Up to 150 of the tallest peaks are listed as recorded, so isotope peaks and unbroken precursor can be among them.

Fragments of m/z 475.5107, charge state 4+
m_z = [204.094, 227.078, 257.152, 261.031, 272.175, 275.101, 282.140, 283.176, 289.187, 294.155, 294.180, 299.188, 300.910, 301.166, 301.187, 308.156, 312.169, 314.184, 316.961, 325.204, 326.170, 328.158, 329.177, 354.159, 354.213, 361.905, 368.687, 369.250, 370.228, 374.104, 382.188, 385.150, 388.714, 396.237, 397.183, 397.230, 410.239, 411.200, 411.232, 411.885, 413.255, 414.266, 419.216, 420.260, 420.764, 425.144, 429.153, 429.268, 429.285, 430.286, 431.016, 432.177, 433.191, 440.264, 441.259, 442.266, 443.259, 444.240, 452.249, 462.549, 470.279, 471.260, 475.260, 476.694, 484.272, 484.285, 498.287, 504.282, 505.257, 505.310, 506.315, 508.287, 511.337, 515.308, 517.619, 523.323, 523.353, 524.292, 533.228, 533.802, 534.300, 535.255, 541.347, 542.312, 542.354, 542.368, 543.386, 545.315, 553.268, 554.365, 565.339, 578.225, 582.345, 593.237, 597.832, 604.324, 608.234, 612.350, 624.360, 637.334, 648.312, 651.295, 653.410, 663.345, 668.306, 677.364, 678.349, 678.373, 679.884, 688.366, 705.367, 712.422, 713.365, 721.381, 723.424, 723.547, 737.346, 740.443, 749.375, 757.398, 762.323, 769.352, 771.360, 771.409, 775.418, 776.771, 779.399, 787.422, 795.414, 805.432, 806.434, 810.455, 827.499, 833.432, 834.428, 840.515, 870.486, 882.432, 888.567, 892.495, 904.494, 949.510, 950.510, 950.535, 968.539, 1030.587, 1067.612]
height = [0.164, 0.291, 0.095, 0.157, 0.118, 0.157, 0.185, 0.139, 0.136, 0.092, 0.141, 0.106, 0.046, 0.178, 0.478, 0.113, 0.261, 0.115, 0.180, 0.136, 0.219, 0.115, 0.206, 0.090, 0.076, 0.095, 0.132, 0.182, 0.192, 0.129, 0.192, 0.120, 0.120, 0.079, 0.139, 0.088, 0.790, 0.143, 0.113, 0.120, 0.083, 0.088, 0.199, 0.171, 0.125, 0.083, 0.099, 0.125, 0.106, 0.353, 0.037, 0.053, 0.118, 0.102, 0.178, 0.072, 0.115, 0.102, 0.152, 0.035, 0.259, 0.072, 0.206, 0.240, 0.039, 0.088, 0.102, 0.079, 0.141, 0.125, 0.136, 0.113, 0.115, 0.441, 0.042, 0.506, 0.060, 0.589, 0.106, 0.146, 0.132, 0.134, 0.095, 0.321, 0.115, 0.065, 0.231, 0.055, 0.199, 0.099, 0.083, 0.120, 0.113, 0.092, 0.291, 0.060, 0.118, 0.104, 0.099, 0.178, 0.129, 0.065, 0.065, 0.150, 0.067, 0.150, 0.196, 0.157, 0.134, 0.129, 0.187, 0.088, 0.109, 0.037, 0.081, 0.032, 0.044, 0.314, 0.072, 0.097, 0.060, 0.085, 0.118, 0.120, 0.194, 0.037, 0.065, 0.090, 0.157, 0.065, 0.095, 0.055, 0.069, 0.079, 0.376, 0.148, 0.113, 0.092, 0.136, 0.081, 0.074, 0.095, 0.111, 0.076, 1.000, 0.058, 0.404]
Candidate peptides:
1. RVGGATYQVPVEVRPDR (high)
Modified residues: none
Calculated monoisotopic mass: 1898.0122 Da
Precursor mass error: +0.8 ppm
Matched intensity: 11%
From protein: Small ribosomal subunit protein uS7 (rpsG, B8H415)
Residues: 80-96
Protein's organism: Caulobacter vibrioides
Order not fixed by the main ion series: R1-A5, T6-Y7, E12-R17
Explained peaks: 441.259 is b(5) | 442.266 is b(5) iso1 | 484.272 is y(8)++ | 524.292 is b(6)-H2O | 533.802 is y(9)++ | 534.300 is y(9)++ iso1 | 597.832 is y(10)++ | 624.360 is y(5)-H2O | 705.367 is b(7) | 721.381 is y(12)-NH3++ | 771.409 is y(6) | 805.432 is a(8) | 833.432 is b(8) | 870.486 is y(7) | 949.510 is y(8)-H2O | 950.510 is y(8)-NH3

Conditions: The sample comes from Caulobacter vibrioides NA1000. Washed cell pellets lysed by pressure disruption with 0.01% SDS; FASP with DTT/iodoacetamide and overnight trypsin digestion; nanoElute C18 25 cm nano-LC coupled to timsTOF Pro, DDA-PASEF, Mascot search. Digestion of the proteins employed trypsin. MS/MS acquired on timsTOF Pro.